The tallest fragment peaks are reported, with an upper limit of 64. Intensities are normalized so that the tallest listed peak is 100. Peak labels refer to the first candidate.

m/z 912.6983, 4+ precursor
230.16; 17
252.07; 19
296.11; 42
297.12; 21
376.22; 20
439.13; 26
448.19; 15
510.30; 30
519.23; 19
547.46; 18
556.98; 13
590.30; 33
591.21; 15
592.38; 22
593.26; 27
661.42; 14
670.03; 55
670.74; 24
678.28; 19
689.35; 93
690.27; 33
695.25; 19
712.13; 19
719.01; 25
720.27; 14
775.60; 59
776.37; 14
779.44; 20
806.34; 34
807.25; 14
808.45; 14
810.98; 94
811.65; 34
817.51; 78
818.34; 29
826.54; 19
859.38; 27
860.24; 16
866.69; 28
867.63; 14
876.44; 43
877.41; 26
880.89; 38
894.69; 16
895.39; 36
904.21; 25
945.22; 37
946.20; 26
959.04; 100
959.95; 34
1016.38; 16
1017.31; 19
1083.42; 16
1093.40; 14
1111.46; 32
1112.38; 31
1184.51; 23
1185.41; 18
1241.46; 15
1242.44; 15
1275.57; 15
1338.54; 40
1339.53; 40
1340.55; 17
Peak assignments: 779.44 is y6, 876.44 is y7 +P, 1339.53 is y12, 719.01 is y13²⁺ +P, 866.69 is y16²⁺ +PPT, 448.19 is b2 +[+229.1629]-AF, 519.23 is b3 +A, 590.30 is b4 +A, 689.35 is b5 +V, 1111.46 is b9, 775.60 is b13²⁺, 810.98 is b14²⁺ +A, 895.39 is b16²⁺ +PA, 959.04 is b17²⁺ +Q, 1016.38 is y9-H3PO4, 1184.51 is y11-H3PO4, 1338.54 is y13-H3PO4, 720.27 is y14-H3PO4²⁺, 817.51 is y16-H3PO4²⁺, 593.26 is y10²⁺ or y11-H3PO4²⁺, 591.21 is b4 iso1, 690.27 is b5 iso1, 877.41 is y7 iso1, 1340.55 is y12 iso1
Plausible peptides:
- [+229.1629]-AFAAVPTSHPPEDAPAQPPTPGPAAS[+79.9663]PEQLSFR - 0.98
PTMs: a TMT 6/10/11-plex tag on the N-terminus and phosphorylation on S26 | Theoretical neutral mass: 3646.7660 Da | Error: -0.5 ppm | Protein match: Protein scribble homolog (SCRIB, Q14160) | Location: 1323-1355

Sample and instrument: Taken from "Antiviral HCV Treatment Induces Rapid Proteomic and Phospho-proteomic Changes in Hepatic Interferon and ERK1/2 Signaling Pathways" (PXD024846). This one is from Homo sapiens. Recorded for this sample: material: liver biopsy; clinical group: chronic hepatitis C virus infection; treatment: before and after direct-acting antiviral therapy mixed in TMT plex. Mass spectrometer used: Orbitrap Fusion. Fragment tolerance: 0.5 m/z.